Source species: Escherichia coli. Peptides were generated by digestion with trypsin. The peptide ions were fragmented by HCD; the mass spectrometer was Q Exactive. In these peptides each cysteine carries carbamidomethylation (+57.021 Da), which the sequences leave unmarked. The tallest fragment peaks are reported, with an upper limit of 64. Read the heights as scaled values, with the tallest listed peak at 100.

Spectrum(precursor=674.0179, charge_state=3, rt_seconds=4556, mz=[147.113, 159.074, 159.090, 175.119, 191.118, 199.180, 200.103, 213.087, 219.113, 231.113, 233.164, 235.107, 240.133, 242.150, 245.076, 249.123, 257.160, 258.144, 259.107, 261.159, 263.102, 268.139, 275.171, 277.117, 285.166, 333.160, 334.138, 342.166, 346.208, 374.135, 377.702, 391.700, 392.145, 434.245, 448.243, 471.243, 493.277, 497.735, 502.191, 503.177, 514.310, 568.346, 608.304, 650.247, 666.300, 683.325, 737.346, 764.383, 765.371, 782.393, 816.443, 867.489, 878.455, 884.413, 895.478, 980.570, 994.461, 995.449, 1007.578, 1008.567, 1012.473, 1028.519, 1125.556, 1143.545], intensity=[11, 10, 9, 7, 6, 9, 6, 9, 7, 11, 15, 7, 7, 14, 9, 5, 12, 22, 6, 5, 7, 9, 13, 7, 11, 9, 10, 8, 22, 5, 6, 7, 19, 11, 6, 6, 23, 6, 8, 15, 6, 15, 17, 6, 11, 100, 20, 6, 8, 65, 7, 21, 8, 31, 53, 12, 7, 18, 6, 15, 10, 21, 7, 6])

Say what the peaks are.
147.11 -> y1 | 275.17 -> y2 | 346.21 -> y3 | 493.28 -> y4 | 608.30 -> y5 | 737.35 -> y6 | 884.41 -> y7 | 1012.47 -> y8 | 1125.56 -> y9 | 285.17 -> b2 | 471.24 -> b3 | 683.33 -> b5 | 342.17 -> b5++ | 782.39 -> b6 | 391.70 -> b6++ | 895.48 -> b7 | 448.24 -> b7++ | 1008.57 -> b8 | 764.38 -> b12++ | 257.16 -> y2-H2O | 258.14 -> y2-NH3 | 994.46 -> y8-H2O | 995.45 -> y8-NH3 | 497.74 -> y8-H2O++ | 268.14 -> b2-NH3 | 666.30 -> b5-NH3 | 333.16 -> b5-H2O++ | 765.37 -> b6-NH3 | 878.46 -> b7-NH3 | 980.57 -> a8 | 191.12 -> FA-CO internal | 200.10 -> AQ internal | 213.09 -> PD internal | 219.11 -> FA internal | 235.11 -> DF-CO internal | 242.15 -> LQ internal | 245.08 -> ED internal | 249.12 -> FE-CO internal | 259.11 -> FE-H2O internal | 263.10 -> DF internal | 277.12 -> FE internal | 334.14 -> DFA internal | 374.14 -> FED-H2O internal | 392.15 -> FED internal | 159.09 -> Imm-W

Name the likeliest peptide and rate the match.
1) QRWPDVLLQFEDFAQK, 0.99

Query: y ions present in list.
y1, y2, y3, y4, y5, y6, y7, y8 and y9.

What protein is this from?
NAD-dependent malic enzyme (maeA, Q8XAS9), residues 236 to 251.